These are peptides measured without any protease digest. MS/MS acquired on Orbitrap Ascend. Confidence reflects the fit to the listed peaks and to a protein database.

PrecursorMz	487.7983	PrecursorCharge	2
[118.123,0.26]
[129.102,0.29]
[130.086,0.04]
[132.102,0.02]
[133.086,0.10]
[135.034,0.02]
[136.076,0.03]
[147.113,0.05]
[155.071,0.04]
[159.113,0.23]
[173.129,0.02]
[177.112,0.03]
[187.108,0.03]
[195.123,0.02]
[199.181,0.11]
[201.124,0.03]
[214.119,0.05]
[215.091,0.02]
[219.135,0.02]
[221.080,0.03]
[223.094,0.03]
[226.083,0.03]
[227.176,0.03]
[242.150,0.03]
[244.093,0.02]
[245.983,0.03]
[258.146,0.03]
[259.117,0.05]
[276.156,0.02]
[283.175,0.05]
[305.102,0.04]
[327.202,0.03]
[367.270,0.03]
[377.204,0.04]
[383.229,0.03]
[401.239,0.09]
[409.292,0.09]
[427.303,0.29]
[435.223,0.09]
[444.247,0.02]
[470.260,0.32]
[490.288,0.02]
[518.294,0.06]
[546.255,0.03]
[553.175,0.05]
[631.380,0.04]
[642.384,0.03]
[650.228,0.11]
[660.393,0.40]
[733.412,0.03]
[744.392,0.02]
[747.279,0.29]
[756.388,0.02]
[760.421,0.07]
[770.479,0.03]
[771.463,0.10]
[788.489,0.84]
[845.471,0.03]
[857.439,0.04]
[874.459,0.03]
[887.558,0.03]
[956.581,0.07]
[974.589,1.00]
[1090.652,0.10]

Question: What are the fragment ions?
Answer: 974.589 = prec, 788.489 = y7, 660.393 = y6, 129.102 = y1-H2O, 159.113 = a2, 771.463 = y7-NH3, 147.113 = y1, 130.086 = y1-NH3, 377.204 = y3, 887.558 = y8, 258.146 = y2-H2O, 770.479 = y7-H2O, 187.108 = b2, 642.384 = y6-H2O, 276.156 = y2, 490.288 = y4

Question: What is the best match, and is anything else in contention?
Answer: SVKGLLTEK (prob. 99%)

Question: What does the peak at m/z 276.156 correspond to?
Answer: That peak, m/z 276.156, is y2: the last 2 residues (EK), charge 1+.